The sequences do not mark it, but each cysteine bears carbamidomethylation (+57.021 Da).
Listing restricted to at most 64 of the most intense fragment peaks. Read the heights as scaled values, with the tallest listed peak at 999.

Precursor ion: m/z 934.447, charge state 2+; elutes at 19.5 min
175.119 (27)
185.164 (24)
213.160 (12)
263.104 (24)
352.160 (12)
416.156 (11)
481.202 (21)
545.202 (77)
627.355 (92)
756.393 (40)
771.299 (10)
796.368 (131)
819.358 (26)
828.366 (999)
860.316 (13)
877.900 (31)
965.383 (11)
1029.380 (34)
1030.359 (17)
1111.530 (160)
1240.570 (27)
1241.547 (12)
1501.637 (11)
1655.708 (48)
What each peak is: 175.12 [y1], 627.36 [y7], 756.39 [y8], 1111.53 [y11], 1240.57 [y12], 1501.64 [y15], 1655.71 [y17], 828.37 [y17++], 877.90 [y18++], 213.16 [b2], 1241.55 [b12], 796.37 [y17-CH4SO++], 819.36 [y17-H2O++], 185.16 [a2], 416.16 [int PGGGM[Oxidation]], 545.20 [int PGGGM[Oxidation]E]
Leading candidate: IVPGGGM[Oxidation]EPEEEPGGAAVR (confidence 90%)
Mods: oxidation on M7; Intensity explained: 92%; Backbone bonds with an ion: 8 of 18; Order taken from the database: P3-G4, G5-M7, P9-E11, P13-V18

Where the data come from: Derived from Homo sapiens. Recorded for this sample: run type: fraction series; strain: Jurkat; material: cell lysate; extract: ubiquitinated peptides (COFRADIC enrichment); method: Q Exactive. Fragmented by HCD.